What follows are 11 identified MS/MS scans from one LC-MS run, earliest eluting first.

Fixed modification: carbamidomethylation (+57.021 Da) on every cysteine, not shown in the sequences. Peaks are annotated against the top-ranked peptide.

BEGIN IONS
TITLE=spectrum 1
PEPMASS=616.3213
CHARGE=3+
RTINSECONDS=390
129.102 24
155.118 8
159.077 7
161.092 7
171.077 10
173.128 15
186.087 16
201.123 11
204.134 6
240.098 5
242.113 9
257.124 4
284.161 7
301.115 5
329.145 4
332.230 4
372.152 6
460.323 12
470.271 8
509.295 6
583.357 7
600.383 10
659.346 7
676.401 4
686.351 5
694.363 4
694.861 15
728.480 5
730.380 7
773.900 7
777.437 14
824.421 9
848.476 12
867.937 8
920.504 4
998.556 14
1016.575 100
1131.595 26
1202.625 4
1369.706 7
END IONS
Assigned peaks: 204.134 y2 +GK, 332.230 y3 +K, 460.323 y4 +K, 676.401 y6 +TD, 777.437 y7 +T, 848.476 y8 +A, 1016.575 y10 +PA, 1131.595 y11 +D, 1202.625 y12 +A, 694.363 y14 2+ +AN, 201.123 b2 +LS, 129.102 y1-H2O, 998.556 y10-H2O, 1369.706 y14-H2O, 284.161 b3-H2O, 173.128 a2, 159.077 int. SA, 186.087 int. AN, 257.124 int. AAN, 301.115 int. NAD, 372.152 int. ANAD
Peptide matches:
  LSTSAANADPAATTDKKGK [confident, 99%]
Modified residues: none | Monoisotopic mass: 1845.9432 Da | Matched intensity: 68%

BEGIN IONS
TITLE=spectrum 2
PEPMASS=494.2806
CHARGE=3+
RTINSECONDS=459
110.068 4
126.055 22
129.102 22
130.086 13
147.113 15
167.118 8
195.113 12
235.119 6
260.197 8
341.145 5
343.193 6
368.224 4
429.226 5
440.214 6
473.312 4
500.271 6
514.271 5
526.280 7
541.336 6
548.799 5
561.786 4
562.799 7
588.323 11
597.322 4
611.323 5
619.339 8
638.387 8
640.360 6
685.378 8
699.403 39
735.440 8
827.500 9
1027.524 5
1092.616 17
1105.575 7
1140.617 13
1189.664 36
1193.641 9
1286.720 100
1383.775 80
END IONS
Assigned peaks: 147.113 y1 +K, 260.197 y2 +L, 541.336 y5 +PPS, 638.387 y6 +P, 735.440 y7 +P, 368.224 y7 2+, 129.102 b2 2+ +KK, 611.323 b12 2+, 130.086 y1-NH3
Peptide matches:
  KKAAAM[+15.9949]EPPPPSLK [fairly confident, 90%]
Modified residues: oxidation on M6 | Monoisotopic mass: 1479.8119 Da | Matched intensity: 16%

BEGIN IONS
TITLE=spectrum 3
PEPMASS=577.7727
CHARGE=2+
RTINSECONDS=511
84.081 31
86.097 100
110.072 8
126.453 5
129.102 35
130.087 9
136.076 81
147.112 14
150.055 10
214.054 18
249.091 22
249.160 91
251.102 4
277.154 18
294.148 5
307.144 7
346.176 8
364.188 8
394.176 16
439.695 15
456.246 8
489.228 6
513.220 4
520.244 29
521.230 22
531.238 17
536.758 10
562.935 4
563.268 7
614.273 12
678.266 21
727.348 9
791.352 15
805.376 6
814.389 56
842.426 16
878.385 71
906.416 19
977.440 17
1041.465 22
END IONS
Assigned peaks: 147.112 y1 +K, 307.144 y2 +C, 394.176 y3 +S, 531.238 y4 +H, 678.266 y5 +M[+15.9949], 791.352 y6 +L, 878.385 y7 +S, 439.695 y7 2+, 1041.465 y8 +Y, 521.230 y8 2+, 277.154 b2 +IY, 364.188 b3 +S, 129.102 y1-H2O, 130.087 y1-NH3, 513.220 y4-H2O, 614.273 y5-CH4SO, 814.389 y7-CH4SO, 489.228 y8-CH4SO 2+, 346.176 b3-H2O, 249.160 a2, 251.102 int. YS, 84.081 immonium K-NH3, 86.097 immonium L/I, 110.072 immonium H, 136.076 immonium Y
Peptide matches:
  IYSLM[+15.9949]HSCK [confident, 99%]
Modified residues: oxidation on M5 | Monoisotopic mass: 1153.5260 Da | Matched intensity: 79%

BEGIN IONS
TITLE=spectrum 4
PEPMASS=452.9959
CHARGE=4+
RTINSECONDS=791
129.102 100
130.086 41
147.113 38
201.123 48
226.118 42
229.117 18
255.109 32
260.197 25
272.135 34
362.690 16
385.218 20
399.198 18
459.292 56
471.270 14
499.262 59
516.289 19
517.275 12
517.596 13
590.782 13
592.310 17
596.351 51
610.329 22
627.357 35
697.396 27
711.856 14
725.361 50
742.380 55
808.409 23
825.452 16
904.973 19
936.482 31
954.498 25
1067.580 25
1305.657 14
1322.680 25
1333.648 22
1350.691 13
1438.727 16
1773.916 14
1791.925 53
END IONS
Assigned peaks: 147.113 y1 +K, 260.197 y2 +I, 459.292 y4 +AQ, 596.351 y5 +H, 697.396 y6 +T, 825.452 y7 +Q, 954.498 y8 +E, 1067.580 y9 +L, 272.135 b2 +DR, 385.218 b3 +L, 499.262 b4 +N, 627.357 b5 +K, 742.380 b6 +D, 129.102 y1-H2O, 130.086 y1-NH3, 936.482 y8-H2O, 255.109 b2-NH3, 610.329 b5-NH3, 725.361 b6-NH3, 362.690 b6-H2O 2+, 1333.648 b11-NH3, 471.270 a4, 201.123 int. DL-CO, 229.117 int. DL
Peptide matches:
  DRLNKDLEQTHAQIK [confident, 99%]
Modified residues: none | Monoisotopic mass: 1807.9541 Da | Matched intensity: 72%

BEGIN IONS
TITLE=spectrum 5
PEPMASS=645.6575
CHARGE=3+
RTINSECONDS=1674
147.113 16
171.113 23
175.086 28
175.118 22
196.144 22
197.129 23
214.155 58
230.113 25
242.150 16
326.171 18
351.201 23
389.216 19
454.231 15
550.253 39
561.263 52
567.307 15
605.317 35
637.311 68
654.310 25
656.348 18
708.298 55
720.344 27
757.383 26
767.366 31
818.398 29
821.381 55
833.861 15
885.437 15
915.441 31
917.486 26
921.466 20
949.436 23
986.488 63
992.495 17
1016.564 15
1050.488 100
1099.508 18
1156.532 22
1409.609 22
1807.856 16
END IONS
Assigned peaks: 147.113 y1 +K, 351.201 y3 +FG, 654.310 y6 +STD, 1156.532 y10, 550.253 y5-NH3
Peptide matches:
  KTAIIHDPNQYSTDFGK [fairly confident, 90%]
Modified residues: none | Monoisotopic mass: 1933.9534 Da | Matched intensity: 11%
Probable co-eluting peptide: QITQLM[+15.9949]GDVDR (2+, m/z 646.32): 175.118 y1, 242.150 b2, 389.216 y3, 561.263 y5, 708.298 y6, 821.381 y7, 949.436 y8, 1050.488 y9

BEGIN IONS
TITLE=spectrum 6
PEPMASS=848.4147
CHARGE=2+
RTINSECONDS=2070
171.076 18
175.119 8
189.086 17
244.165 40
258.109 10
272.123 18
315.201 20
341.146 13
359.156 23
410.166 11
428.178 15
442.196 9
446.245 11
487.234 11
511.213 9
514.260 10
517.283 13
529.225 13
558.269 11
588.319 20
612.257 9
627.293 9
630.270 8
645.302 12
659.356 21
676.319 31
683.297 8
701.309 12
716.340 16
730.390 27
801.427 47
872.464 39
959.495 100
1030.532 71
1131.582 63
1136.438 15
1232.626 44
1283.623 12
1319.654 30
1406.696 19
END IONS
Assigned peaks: 244.165 y2 +PK, 315.201 y3 +A, 446.245 y4 +M, 517.283 y5 +A, 588.319 y6 +A, 659.356 y7 +A, 730.390 y8 +A, 801.427 y9 +A, 872.464 y10 +A, 959.495 y11 +S, 1030.532 y12 +A, 1131.582 y13 +T, 1232.626 y14 +T, 1319.654 y15 +S, 1406.696 y16 +S, 189.086 b2 +TS, 171.076 b2-H2O, 272.123 b3-H2O, 359.156 b4-H2O
Peptide matches:
  TSTSSTTASAAAAAAMAPK [confident, 99%]
Modified residues: none | Monoisotopic mass: 1694.8145 Da | Matched intensity: 72%

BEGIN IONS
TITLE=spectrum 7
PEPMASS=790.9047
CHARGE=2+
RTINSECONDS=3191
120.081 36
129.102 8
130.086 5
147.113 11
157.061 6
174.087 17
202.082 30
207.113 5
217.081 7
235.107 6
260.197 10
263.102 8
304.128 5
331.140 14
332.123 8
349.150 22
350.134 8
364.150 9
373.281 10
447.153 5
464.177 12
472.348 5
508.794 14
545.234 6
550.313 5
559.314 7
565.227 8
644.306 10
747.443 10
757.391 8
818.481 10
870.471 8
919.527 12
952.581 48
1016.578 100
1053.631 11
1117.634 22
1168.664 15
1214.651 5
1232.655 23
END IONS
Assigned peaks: 147.113 y1 +K, 260.197 y2 +L, 373.281 y3 +L, 472.348 y4 +V, 747.443 y6 +M[+15.9949]Q, 818.481 y7 +A, 919.527 y8 +T, 1016.578 y9 +P, 508.794 y9 2+, 1117.634 y10 +T, 559.314 y10 2+, 1232.655 y11 +D, 202.082 b2 +NS, 349.150 b3 +F, 464.177 b4 +D, 565.227 b5 +T, 129.102 y1-H2O, 130.086 y1-NH3, 952.581 y9-CH4SO, 1053.631 y10-CH4SO, 550.313 y10-H2O 2+, 1168.664 y11-CH4SO, 1214.651 y11-H2O, 331.140 b3-H2O, 332.123 b3-NH3, 447.153 b4-NH3, 174.087 a2, 207.113 int. SF-CO, 217.081 int. DT, 235.107 int. SF, 263.102 int. FD, 350.134 int. SFD, 364.150 int. FDT, 644.306 int. PTAM[+15.9949]QV, 120.081 immonium F
Peptide matches:
  NSFDTPTAM[+15.9949]QVLLK [confident, 99%]
Modified residues: oxidation on M9 | Monoisotopic mass: 1579.7916 Da | Matched intensity: 94%

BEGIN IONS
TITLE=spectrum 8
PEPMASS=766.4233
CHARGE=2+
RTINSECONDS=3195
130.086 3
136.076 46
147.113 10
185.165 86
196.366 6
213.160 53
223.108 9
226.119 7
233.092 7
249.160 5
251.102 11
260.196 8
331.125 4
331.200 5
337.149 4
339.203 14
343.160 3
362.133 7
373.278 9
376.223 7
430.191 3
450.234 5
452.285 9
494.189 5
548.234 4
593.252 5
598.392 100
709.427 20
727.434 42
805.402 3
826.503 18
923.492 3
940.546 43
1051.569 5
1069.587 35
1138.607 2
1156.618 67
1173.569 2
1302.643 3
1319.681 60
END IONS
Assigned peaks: 147.113 y1 +K, 260.196 y2 +L, 373.278 y3 +L, 598.392 y5 +PQ, 727.434 y6 +E, 826.503 y7 +V, 940.546 y8 +N, 1069.587 y9 +E, 1156.618 y10 +S, 1319.681 y11 +Y, 213.160 b2 +VI, 376.223 b3 +Y, 805.402 b7, 130.086 y1-NH3, 709.427 y6-H2O, 1051.569 y9-H2O, 1138.607 y10-H2O, 185.165 a2, 223.108 int. YS-CO, 226.119 int. PQ, 233.092 int. YS-H2O, 251.102 int. YS, 331.125 int. SEN, 339.203 int. PQL, 343.160 int. ENV, 430.191 int. SENV, 452.285 int. PQLL, 494.189 int. YSEN, 136.076 immonium Y
Peptide matches:
  VIYSENVEPQLLK [confident, 99%]
Modified residues: none | Monoisotopic mass: 1530.8294 Da | Matched intensity: 93%

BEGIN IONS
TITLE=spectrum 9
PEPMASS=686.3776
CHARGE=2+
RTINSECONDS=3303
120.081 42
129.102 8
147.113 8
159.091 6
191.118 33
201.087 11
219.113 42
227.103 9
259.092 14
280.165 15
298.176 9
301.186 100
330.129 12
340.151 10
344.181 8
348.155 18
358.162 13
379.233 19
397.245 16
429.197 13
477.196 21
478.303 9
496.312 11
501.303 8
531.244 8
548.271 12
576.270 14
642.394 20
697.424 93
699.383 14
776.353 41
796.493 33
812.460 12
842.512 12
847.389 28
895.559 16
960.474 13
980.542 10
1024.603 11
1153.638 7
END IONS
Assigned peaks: 147.113 y1 +K, 301.186 y3 +PG, 501.303 y5 +TV, 697.424 y7 +PV, 796.493 y8 +V, 895.559 y9 +V, 1024.603 y10 +E, 1153.638 y11 +E, 219.113 b2 +FA, 348.155 b3 +E, 477.196 b4 +E, 576.270 b5 +V, 129.102 y1-H2O, 191.118 a2, 548.271 a5, 201.087 int. AE, 259.092 int. EE, 280.165 int. PVT-H2O, 298.176 int. PVT, 330.129 int. AEE, 340.151 int. EEV-H2O, 358.162 int. EEV, 397.245 int. VPVT, 429.197 int. AEEV, 120.081 immonium F
Peptide matches:
  FAEEVVPVTVPGK [confident, 99%]
Modified residues: none | Monoisotopic mass: 1370.7446 Da | Matched intensity: 73%

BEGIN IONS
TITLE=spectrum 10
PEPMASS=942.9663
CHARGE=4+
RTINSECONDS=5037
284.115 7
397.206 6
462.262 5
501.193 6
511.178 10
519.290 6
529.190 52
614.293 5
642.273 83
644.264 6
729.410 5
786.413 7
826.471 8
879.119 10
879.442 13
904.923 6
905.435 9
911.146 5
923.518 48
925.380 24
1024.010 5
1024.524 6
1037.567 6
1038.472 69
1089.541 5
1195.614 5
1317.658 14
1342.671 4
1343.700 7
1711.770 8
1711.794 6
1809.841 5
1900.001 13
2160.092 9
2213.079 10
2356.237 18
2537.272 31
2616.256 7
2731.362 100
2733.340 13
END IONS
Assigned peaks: 729.410 y6, 826.471 y7 +P, 923.518 y8 +P, 462.262 y8 2+, 1037.567 y9 +N, 519.290 y9 2+, 1195.614 y11 +SA, 879.442 y15 2+, 2213.079 y20, 2537.272 y23 +PNL, 1317.658 y24 2+ +P, 2731.362 y25 +P, 911.146 y25 3+, 529.190 b4, 642.273 b5 +I, 925.380 b8 +PGE, 1038.472 b9 +I, 511.178 b4-H2O, 501.193 a4, 397.206 int. IPGE
Peptide matches:
  [+42.0106]-MMSHIPGEIPPPNLAALAEDHYFSANPPPKDLEK [fairly confident, 90%]
Modified residues: acetylation on the N-terminus | Monoisotopic mass: 3767.8328 Da | Matched intensity: 76%

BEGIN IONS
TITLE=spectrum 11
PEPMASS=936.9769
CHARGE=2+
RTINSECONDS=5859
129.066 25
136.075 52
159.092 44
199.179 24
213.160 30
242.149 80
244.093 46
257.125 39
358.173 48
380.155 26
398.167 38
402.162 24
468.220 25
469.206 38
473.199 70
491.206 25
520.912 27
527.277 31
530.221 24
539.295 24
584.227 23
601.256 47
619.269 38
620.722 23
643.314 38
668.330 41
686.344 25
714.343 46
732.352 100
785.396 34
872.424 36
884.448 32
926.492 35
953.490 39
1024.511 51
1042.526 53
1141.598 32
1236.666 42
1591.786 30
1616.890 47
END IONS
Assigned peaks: 491.206 y5, 619.269 y6 +Q, 732.352 y7 +L, 257.125 b2 +QQ, 686.344 b7, 872.424 b8 +W, 1042.526 b10 +VA, 1141.598 b11 +V, 358.173 y4-H2O, 473.199 y5-H2O, 601.256 y6-H2O, 714.343 y7-H2O, 884.448 y9-H2O, 398.167 b4-NH3, 468.220 b5-H2O, 469.206 b5-NH3, 668.330 b7-H2O, 953.490 b9-H2O, 1024.511 b10-H2O, 1236.666 b12-H2O, 213.160 int. VL, 242.149 int. LQ, 244.093 int. QD, 402.162 int. DQGT, 159.092 immonium W
Peptide matches:
  QQSAASLWVAVLQDQGTA [fairly confident, 90%]
Modified residues: none | Monoisotopic mass: 1871.9377 Da | Matched intensity: 70%

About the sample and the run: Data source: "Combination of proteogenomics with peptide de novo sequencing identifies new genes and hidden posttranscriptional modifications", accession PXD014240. Sample origin: Sordaria macrospora. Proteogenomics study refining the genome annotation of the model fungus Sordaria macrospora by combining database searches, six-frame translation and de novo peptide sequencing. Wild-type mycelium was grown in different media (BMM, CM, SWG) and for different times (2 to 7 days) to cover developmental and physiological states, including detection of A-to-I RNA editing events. The sample: strain: R19027 (wild type); genotype: wild type; genome: PRJNA391581; material: mycelium; time: 7 days; medium: BMM liquid medium; method: trypsin digestion, pH 8. Digestion was done with trypsin.